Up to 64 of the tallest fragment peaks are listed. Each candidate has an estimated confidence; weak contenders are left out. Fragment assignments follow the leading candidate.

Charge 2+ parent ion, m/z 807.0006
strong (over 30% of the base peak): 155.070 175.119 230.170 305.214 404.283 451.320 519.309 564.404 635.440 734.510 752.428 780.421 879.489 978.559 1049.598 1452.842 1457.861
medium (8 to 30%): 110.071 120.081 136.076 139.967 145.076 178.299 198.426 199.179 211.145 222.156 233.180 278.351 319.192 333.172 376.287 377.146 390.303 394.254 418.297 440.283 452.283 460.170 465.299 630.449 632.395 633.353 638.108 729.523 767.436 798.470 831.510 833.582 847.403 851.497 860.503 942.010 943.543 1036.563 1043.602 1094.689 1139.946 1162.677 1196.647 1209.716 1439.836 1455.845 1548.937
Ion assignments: 451.320 -> y(1) +K(tmtpro), 564.404 -> y(2) +L, 635.440 -> y(3) +A, 734.510 -> y(4) +V, 833.582 -> y(5) +V, 1094.689 -> y(7) +NF, 1209.716 -> y(8) +D, 404.283 -> b(1) +(tmtpro)-V, 519.309 -> b(2) +D, 633.353 -> b(3) +N, 780.421 -> b(4) +F, 879.489 -> b(5) +V, 978.559 -> b(6) +V, 1049.598 -> b(7) +A, 1162.677 -> b(8) +L, 376.287 -> a(1), 752.428 -> a(4), 851.497 -> a(5), 377.146 -> int. DNF, 120.081 -> F immonium, 305.214 -> cleaved tag
Proposed peptide: (tmtpro)-VDNFVVALK(tmtpro) (confidence 99%)
PTMs: a TMTpro tag on the N-terminus and a TMTpro tag on K9
Formula: C63[13C]14H127N13[15N]4O19
Theoretical neutral mass: 1611.9845 Da
Precursor error: +1.3 ppm
Share of listed intensity explained: 56%
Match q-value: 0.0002
Source protein: Guanine nucleotide exchange factor subunit RIC1 (Ric1, Q69ZJ7)
Residues: 1103-1111
Species: Mus musculus

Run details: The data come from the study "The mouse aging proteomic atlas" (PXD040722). Taxon: Mus musculus. Experimental condition: strain: C57BL/6J; genotype: wild type; mixed in run: ages 6, 15, 24 and 30 months. Proteolysis was carried out with trypsin. Instrument = Orbitrap Fusion Lumos.